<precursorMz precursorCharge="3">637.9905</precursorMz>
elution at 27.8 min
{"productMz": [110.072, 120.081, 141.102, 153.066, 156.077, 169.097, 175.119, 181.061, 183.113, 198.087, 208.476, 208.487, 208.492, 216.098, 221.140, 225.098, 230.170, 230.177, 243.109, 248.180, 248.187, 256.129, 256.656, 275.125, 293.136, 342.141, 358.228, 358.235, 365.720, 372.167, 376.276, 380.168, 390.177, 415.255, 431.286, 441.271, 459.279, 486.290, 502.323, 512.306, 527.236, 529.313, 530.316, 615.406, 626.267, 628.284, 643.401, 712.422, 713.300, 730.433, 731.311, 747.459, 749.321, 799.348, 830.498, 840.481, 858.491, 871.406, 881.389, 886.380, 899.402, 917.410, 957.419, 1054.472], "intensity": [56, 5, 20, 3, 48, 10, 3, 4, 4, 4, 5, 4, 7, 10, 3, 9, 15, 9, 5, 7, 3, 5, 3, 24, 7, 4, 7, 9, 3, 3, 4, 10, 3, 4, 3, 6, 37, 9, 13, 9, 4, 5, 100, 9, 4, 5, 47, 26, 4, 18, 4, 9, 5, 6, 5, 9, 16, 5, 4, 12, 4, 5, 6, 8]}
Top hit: [+229.1629]-QTAISQPASGNTFSHH, firm
PTMs: a TMT 6/10/11-plex tag on the N-terminus; Elemental formula: C79[13C]4H127N24[15N]O27; Theoretical neutral mass: 1910.9438 Da; Error: +3.1 ppm; Cleavages seen: 14 of 15; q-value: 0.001; Measured neutral mass: 1910.950 Da; Order not fixed by the main ion series: G10-N11
Marked peaks:
y1 156.077
y2 293.136
y3 380.168
y4 527.236
y5 628.284
y7 799.348
y8 886.380
y9 957.419
y10 1054.472
b1 358.228
b2 459.279
b3 530.316
b4 643.401
b5 730.433
b6 858.491
y2-H2O 275.125
b2-H2O 441.271
b3-H2O 512.306
b5-H2O 712.422
b6-H2O 840.481
a2 431.286
a3 502.323
a4 615.406
a6 830.498
internal PA-CO 141.102
internal PA 169.097
internal SQ-H2O 198.087
internal SQ 216.098
internal SH 225.098
internal PAS 256.129
internal FSH 372.167
immonium H 110.072
immonium F 120.081
tag ion 230.170

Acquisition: Sample species: Homo sapiens. Recorded for this sample: run type: fraction series; material: cells; fraction: 8. The protease here was trypsin. Data were collected with HCD fragmentation on Q Exactive HF.